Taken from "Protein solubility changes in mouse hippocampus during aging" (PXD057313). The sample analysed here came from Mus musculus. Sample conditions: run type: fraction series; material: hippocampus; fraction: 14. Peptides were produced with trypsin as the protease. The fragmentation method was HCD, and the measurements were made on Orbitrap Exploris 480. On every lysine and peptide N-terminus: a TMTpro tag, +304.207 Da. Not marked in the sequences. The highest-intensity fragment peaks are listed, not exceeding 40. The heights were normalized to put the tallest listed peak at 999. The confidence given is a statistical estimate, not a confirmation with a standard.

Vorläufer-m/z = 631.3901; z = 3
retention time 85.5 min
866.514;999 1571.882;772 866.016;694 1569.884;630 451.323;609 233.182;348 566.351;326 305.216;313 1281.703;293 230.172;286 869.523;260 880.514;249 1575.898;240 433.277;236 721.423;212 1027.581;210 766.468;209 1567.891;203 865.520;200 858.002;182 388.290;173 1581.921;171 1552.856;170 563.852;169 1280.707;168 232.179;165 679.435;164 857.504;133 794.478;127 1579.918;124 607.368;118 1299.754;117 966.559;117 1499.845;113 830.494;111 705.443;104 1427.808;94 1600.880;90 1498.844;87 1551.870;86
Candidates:
1) QKFNSLDK | 0.99
Molecular formula: C67[13C]21H145N15[15N]6O23 | Precursor error: +7.2 ppm | Share of listed intensity explained: 28% | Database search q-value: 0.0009
Annotation: [(305.216, "cleaved tag"), (433.277, "b1"), (451.323, "y1"), (563.852, "b4^2"), (566.351, "y2"), (607.368, "b5^2"), (679.435, "y3"), (721.423, "b7^2"), (766.468, "y4"), (880.514, "y5"), (1027.581, "y6")]